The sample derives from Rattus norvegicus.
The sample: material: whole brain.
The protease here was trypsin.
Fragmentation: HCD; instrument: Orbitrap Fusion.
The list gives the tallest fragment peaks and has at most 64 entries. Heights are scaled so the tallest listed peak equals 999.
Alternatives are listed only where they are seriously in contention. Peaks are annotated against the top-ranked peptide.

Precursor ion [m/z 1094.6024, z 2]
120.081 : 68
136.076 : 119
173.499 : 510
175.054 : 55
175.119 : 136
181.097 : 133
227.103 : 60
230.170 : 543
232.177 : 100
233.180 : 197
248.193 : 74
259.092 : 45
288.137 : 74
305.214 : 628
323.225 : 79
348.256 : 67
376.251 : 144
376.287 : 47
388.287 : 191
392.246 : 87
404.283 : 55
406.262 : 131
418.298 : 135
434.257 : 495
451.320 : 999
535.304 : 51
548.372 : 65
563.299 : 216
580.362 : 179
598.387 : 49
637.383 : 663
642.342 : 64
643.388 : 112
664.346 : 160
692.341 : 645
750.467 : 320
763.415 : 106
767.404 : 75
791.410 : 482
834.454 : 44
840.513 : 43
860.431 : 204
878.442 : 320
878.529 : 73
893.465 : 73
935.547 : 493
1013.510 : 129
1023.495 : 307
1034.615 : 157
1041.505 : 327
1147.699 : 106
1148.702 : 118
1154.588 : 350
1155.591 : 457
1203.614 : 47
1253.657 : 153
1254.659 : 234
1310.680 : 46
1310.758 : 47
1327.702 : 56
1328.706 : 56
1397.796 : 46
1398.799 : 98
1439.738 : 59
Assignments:
ion	m/z
y1	451.320
y2	580.362
y3	637.383
y4	750.467
y5	878.529
y6	935.547
y7	1034.615
y8	1147.699
y9	1310.758
y10	1397.796
b1	434.257
b2	563.299
b3	692.341
b4	791.410
b5	878.442
b6	1041.505
b7	1154.588
b8	1253.657
b9	1310.680
b5-H2O	860.431
b6-H2O	1023.495
a1	406.262
a2	535.304
a3	664.346
a4	763.415
a6	1013.510
internal EE	259.092
immonium Y	136.076
cleaved tag	305.214
y8 M+1	1148.702
b7 M+1	1155.591
b8 M+1	1254.659
Candidate peptides:
1) (tmtpro)-EEEVSYLVGQLGEK(tmtpro) | near certain, 99%
Molecular formula: C85[13C]14H160N18[15N]4O32
Intensity explained: 71%
Bond coverage: 13 of 13
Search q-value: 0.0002
Source protein: Golgin B1 (Golgb1, G3V6A8)
Location: 1383-1396
Taxon: Rattus norvegicus
Observed mass: 2187.190 Da